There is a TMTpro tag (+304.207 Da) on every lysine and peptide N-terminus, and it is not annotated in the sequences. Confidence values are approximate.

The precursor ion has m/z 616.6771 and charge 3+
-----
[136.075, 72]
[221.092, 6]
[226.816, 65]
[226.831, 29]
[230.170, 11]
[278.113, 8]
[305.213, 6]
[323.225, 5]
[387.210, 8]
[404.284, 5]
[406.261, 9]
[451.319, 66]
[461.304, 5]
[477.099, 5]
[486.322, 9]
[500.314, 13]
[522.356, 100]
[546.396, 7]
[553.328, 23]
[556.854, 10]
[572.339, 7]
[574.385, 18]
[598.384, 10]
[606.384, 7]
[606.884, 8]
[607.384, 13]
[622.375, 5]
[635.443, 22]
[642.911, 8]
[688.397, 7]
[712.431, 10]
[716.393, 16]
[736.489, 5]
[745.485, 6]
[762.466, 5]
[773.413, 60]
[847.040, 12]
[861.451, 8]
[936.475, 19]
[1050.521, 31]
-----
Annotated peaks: 136.075 immonium Y, 221.092 internal-YG, 278.113 internal-YN, 305.213 cleaved tag, 406.261 b1+, 451.319 y1+, 522.356 y2+, 553.328 b2+, 635.443 y3+, 688.397 a3+, 716.393 b3+, 773.413 b4+, 936.475 b5+, 1050.521 b6+
Putative peptide: TFYGYNYLAK
Estimated probability: 99%
PTMs: only the fixed ones
Calculated monoisotopic mass: 1847.0115 Da
Explained intensity: 60%
Cleavages seen: 9 of 9
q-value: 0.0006
From protein: VWFA domain-containing protein (Bd3132, Q6MIM2)
Protein positions: 280-289
Precursor neutral mass: 1847.009 Da
Order not shown by the fragments: none

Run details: The sample analysed here came from Bdellovibrio bacteriovorus HD100. Recorded for this sample: strain: HD100 and K-12 MG1655; material: cell pellet; genotype: wild type; medium: Ca/HEPES buffer. Digestion was done with trypsin. MS used: Orbitrap Fusion Lumos.